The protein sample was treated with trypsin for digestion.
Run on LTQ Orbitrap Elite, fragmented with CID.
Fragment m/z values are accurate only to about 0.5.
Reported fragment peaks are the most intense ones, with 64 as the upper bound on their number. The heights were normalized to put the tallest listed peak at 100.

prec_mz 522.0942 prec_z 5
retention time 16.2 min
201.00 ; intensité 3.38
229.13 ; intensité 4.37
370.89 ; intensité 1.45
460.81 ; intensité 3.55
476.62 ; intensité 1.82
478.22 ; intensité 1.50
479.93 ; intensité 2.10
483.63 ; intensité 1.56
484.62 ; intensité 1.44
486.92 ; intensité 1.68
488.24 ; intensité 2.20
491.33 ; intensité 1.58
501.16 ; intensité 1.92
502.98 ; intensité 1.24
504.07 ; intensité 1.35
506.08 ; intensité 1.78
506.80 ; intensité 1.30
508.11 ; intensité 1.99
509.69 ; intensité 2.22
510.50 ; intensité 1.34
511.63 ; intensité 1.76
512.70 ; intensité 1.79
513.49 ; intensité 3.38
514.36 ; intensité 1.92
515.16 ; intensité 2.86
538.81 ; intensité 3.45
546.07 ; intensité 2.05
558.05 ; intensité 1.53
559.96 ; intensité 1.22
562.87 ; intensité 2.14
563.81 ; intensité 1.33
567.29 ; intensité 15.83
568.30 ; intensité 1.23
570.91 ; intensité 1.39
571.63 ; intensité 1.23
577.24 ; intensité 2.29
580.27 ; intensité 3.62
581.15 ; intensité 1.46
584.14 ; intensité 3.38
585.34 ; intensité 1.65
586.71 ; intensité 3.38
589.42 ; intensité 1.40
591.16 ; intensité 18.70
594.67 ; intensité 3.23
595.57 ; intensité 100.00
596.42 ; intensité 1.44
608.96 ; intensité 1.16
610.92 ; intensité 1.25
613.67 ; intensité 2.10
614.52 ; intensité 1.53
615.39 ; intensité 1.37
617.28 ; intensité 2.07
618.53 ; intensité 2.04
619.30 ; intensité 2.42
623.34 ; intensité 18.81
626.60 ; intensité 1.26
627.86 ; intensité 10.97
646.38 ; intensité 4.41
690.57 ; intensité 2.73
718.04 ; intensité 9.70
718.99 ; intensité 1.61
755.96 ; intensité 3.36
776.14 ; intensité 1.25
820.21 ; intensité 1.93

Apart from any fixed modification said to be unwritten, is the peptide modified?
The answer is no.

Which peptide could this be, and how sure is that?
VELNSQSVAKNPLNSREVKPIQR (99%)

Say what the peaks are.
623.34 -> y5-H2O or b17³⁺, 718.04 -> y19³⁺, 229.13 -> b2

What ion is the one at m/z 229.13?
The peak at m/z 229.13 is the ion b2, which here means the first 2 residues (VE), charge 1+.

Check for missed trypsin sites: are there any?
2, on the C-terminal side of K10 and R16.